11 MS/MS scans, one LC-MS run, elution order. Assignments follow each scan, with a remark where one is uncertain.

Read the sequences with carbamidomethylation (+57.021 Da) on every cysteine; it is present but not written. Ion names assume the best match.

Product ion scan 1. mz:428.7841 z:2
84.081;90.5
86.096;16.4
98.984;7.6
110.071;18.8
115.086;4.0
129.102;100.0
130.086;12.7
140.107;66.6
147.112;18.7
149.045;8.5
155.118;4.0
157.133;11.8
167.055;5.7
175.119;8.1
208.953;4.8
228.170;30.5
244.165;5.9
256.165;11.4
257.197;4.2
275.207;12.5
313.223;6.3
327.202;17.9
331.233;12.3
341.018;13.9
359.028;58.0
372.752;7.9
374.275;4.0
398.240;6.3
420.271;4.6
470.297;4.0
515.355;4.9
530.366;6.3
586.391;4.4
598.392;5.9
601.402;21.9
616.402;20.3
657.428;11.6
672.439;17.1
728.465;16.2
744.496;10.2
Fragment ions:
84.081,immonium K-NH3
129.102,y1-H2O
130.086,y1-NH3
147.112,y1
313.223,y2-H2O
327.202,b3
331.233,y2
398.240,b4
420.271,precursor-NH3++
530.366,y4
728.465,y6
Suggested sequence: KPTAKK[+56.0262]K (less likely); or KPTAK[+56.0262]KK (less likely); or KLAATPKK (less likely); or QVVAKALK (less likely)

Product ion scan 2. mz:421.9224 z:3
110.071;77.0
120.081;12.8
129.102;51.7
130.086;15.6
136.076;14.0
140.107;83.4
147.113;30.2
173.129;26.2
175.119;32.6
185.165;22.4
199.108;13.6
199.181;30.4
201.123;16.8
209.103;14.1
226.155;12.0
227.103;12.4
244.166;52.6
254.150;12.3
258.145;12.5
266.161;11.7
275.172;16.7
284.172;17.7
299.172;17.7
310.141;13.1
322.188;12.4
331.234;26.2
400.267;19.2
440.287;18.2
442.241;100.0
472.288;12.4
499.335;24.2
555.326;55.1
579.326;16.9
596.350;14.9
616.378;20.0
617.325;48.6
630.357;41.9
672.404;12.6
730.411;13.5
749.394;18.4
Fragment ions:
110.071,immonium H
129.102,y1-H2O
130.086,y1-NH3
147.113,y1
266.161,y2-H2O
284.172,y2
442.241,b4
555.326,b5
579.326,y4-NH3
596.350,y4
Suggested sequence: RAVDLIQK[+56.0262]HK (highly likely)

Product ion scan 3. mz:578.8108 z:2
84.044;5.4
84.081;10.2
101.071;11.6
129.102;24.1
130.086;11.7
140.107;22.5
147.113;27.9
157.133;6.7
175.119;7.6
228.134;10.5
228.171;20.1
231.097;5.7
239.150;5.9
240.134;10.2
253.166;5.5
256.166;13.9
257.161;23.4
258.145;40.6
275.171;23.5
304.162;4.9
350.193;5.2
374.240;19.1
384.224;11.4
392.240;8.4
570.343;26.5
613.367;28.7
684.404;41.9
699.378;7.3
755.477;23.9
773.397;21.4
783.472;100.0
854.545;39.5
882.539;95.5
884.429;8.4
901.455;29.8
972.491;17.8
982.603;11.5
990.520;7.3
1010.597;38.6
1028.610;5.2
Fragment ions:
84.044,immonium E-H2O
101.071,immonium Q
157.133,a1
175.119,y1
228.171,a2
256.166,b2
304.162,y2
384.224,b3
613.367,y5
773.397,y6
884.429,y7-NH3
901.455,y7
972.491,y8
Suggested sequence: K[+56.0262]AQCPIVER (highly likely)

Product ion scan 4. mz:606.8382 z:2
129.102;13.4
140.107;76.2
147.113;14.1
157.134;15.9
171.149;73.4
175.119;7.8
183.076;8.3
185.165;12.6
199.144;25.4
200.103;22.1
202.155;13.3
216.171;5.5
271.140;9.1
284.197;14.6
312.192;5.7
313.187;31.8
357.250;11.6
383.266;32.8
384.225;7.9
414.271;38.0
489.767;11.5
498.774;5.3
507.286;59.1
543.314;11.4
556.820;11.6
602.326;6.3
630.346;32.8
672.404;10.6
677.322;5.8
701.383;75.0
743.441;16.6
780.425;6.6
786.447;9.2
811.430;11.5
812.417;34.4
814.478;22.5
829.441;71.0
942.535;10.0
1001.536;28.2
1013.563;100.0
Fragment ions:
175.119,y1
183.076,b2-NH3
200.103,b2
271.140,b3
498.774,y9-NH3++
507.286,y9++
672.404,y5
743.441,y6
814.478,y7
942.535,y8
Suggested sequence: AQAQAAAEK[+56.0262]LR (more likely than not)

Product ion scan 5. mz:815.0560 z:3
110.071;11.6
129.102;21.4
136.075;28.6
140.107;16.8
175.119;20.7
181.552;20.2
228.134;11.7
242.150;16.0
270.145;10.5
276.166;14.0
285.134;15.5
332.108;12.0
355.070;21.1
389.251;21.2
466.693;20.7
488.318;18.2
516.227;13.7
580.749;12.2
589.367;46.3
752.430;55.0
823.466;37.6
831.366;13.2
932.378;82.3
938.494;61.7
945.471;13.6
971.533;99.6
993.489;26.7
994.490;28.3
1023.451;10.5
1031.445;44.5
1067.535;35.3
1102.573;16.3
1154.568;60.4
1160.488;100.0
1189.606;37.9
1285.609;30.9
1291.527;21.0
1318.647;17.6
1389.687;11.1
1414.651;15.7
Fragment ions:
129.102,y1-H2O
136.075,immonium Y
831.366,b8
993.489,y9
994.490,y9 isotope
Suggested sequence: K[+56.0262]DGSCGVAYVVQEPGDYEVSVK at M+1 (about even)

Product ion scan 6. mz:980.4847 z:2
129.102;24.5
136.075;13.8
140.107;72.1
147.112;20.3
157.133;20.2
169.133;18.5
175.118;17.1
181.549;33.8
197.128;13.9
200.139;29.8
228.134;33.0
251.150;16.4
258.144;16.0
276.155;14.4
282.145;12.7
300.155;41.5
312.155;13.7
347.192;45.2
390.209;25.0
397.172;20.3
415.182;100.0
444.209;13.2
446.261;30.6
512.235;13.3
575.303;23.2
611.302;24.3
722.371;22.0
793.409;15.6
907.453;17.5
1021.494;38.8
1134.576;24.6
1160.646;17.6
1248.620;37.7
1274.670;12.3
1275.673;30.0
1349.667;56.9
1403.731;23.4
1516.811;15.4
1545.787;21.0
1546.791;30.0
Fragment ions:
129.102,y1-H2O
147.112,y1
157.133,a1
169.133,internal PV-CO
197.128,internal PV
200.139,internal NL-CO
228.134,internal NL
258.144,y2-H2O
276.155,y2
282.145,b2-H2O
300.155,b2
312.155,internal DPV
347.192,y3
397.172,b3-H2O
415.182,b3
446.261,y4
512.235,b4
575.303,y5
611.302,b5
722.371,y6
793.409,y7
907.453,y8
1021.494,y9
1134.576,y10
1248.620,y11
1349.667,y12
1545.787,y14
1546.791,y14 isotope
Suggested sequence: K[+56.0262]DDPVTNLNNAFEVAEK (more likely than not); or [+56.0262]-KDDPVTNLNNAFEVAEK (less likely)
Localization is not certain.

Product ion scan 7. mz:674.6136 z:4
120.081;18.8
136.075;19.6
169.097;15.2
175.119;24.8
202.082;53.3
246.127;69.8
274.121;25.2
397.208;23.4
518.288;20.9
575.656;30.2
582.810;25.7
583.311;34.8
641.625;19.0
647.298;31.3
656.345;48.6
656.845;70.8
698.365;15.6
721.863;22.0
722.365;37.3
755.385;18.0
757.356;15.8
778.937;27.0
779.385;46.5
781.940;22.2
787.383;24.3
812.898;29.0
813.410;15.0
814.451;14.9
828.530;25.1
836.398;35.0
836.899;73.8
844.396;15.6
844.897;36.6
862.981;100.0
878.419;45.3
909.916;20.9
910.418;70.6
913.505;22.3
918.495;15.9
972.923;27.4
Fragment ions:
175.119,y1
246.127,a2
274.121,b2
397.208,internal PALD
575.656,y15+++
757.356,b7
778.937,y13++
814.451,y14++
828.530,y7
862.981,y15++
913.505,y16++
Suggested sequence: CIPALDSLTPAN[+0.9840]EDQKIGIEIIKR (more likely than not); or CIPALDSLTPANEDQ[+0.9840]KIGIEIIKR (less likely)
Localization is not certain.

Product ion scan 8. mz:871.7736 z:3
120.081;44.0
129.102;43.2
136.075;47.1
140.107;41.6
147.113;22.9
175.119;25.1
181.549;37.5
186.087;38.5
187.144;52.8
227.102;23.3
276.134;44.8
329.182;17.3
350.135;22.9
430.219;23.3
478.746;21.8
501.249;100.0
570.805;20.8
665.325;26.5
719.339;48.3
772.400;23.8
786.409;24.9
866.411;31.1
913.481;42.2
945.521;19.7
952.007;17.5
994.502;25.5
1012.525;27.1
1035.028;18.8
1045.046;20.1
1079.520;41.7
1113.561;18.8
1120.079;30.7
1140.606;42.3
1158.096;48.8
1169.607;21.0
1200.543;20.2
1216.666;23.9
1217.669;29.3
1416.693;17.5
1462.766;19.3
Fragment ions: none made
Suggested sequence: no peptide assigned

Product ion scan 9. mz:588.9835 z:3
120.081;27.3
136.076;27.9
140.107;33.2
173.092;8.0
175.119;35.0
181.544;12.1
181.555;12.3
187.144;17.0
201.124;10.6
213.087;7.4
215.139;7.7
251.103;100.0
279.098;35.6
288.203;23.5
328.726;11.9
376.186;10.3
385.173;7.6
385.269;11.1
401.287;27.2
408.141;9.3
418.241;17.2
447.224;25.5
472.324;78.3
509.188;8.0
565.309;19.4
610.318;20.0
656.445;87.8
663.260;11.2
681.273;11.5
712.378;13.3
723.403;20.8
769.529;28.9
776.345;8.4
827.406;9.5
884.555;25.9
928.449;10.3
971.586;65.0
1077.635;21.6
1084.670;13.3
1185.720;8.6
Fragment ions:
136.076,immonium Y
173.092,internal TA
175.119,y1
187.144,internal TL-CO
201.124,internal LS
215.139,internal TL
251.103,a2
279.098,b2
288.203,y2
328.726,y5++
385.269,y6++
401.287,y3
408.141,b3
472.324,y4
509.188,b4
656.445,y5
663.260,b6-H2O
681.273,b6
769.529,y6
776.345,b7-H2O
884.555,y7
971.586,y8
1084.670,y9
1185.720,y10
Suggested sequence: DYETATLSDIK[+56.0262]ALIR (highly likely)

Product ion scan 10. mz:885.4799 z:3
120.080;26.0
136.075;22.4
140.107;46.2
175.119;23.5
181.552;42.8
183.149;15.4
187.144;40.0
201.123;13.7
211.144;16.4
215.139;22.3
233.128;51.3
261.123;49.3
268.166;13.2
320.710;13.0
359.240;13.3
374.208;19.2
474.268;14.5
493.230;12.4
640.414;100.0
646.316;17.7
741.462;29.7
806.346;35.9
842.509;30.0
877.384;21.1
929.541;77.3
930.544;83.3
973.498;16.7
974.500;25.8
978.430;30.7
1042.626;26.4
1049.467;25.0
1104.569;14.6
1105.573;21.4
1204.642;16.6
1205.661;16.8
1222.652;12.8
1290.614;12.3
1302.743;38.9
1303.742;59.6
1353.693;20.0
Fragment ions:
120.080,immonium F
136.075,immonium Y
175.119,y1
320.710,y5++
374.208,internal PYI
640.414,y5
741.462,y6
842.509,y7
929.541,y8
930.544,y8 isotope
1042.626,y9
1104.569,b10-H2O
1302.743,y11
1303.742,y11 isotope
Suggested sequence: IGFGSFVEK[+56.0262]TVMPYISTTPAK[+56.0262]LR (less likely)

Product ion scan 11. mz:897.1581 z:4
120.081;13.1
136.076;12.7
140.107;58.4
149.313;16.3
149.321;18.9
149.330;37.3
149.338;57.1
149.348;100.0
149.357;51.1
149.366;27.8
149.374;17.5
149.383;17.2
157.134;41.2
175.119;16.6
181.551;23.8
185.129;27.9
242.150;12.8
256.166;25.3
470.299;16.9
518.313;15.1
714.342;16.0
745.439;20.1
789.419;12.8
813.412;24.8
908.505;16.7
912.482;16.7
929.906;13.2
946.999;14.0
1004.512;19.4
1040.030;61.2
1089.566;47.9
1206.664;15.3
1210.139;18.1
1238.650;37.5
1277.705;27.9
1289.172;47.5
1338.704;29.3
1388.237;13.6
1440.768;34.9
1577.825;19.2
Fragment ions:
120.081,immonium F
175.119,y1
185.129,b3++
256.166,b2
470.299,b4
929.906,y14++
Suggested sequence: AK[+56.0262]LTPGCEAEAETEAICFFVQQFTDMEHNR (about even)

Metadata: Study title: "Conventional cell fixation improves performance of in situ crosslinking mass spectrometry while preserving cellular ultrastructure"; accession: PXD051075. The study covers Escherichia coli and Homo sapiens. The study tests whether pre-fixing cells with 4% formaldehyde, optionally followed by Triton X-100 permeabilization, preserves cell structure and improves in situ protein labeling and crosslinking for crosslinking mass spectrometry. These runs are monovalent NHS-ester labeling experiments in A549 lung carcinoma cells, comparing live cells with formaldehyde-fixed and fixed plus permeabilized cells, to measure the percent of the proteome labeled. Protein cleavage by trypsin. Mass spectrometer Orbitrap Eclipse, fragmentation HCD.